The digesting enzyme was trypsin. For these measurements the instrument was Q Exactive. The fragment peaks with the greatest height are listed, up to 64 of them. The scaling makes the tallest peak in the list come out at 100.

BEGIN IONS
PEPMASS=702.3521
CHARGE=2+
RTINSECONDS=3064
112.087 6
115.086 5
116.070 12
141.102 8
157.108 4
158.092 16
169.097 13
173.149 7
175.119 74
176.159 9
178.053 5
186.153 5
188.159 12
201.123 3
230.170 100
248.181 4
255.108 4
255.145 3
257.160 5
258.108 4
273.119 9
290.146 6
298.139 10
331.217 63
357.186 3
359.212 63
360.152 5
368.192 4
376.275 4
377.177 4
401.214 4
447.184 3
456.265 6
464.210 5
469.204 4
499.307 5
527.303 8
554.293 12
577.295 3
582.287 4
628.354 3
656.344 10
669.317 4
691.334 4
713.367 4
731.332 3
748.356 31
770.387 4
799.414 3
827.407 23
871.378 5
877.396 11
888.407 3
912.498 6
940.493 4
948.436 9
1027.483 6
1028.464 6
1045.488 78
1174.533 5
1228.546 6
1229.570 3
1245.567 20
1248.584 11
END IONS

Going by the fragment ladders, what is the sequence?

The 2+ precursor at m/z 702.3521 corresponds to a neutral mass of 1402.690 Da.

y ladder (C-terminus first), start = water + proton (19.018):
y1 175.119: +156.101 = R
y2 290.146: +115.027 = D
y3 377.177: +87.031 = S
y4 464.210: +87.033 = S
y5 577.295: +113.085 = L/I
y? 691.334: +114.039 = a mass that would fit N, or G + G
y? 748.356: +57.022 = G
y? 877.396: +129.040 = E
y? 948.436: +71.040 = A
y? 1045.488: +97.052 = P
From the final y ion to the full peptide (MH+): 358.21 = E with the terminal +229.16

b series | from N-terminus | start H+ (1.007):
b1 359.212: +358.205 = E with the terminal +229.16
b2 456.265: +97.053 = P
b3 527.303: +71.038 = A
b4 656.344: +129.041 = E
b5 713.367: +57.023 = G
b6 770.387: +57.020 = G
b7 827.407: +57.020 = G
b8 940.493: +113.086 = L/I

The spectrum matches [TMT6plex]-EPAEGGGLSSDR, whose calculated mass is 1402.689 Da. Caveat: nothing in these steps tells L from I.

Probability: 0.99
Assigned peaks:
mz,ion
112.087,immonium R-NH3
141.102,internal-PA-CO
157.108,y1-H2O
158.092,y1-NH3
169.097,internal-PA
175.119,y1
201.123,internal-LS
230.170,cleaved tag
258.108,internal-AEG
273.119,y2-NH3
290.146,y2
298.139,internal-PAE
331.217,a1
359.212,b1
360.152,y3-NH3
377.177,y3
447.184,y4-NH3
456.265,b2
464.210,y4
469.204,internal-PAEGGG
499.307,a3
527.303,b3
577.295,y5
628.354,a4
656.344,b4
691.334,y7
713.367,b5
731.332,y8-NH3
748.356,y8
770.387,b6
799.414,a7
827.407,b7
877.396,y9
912.498,a8
940.493,b8
948.436,y10
1027.483,y11-H2O
1028.464,y11-NH3
1045.488,y11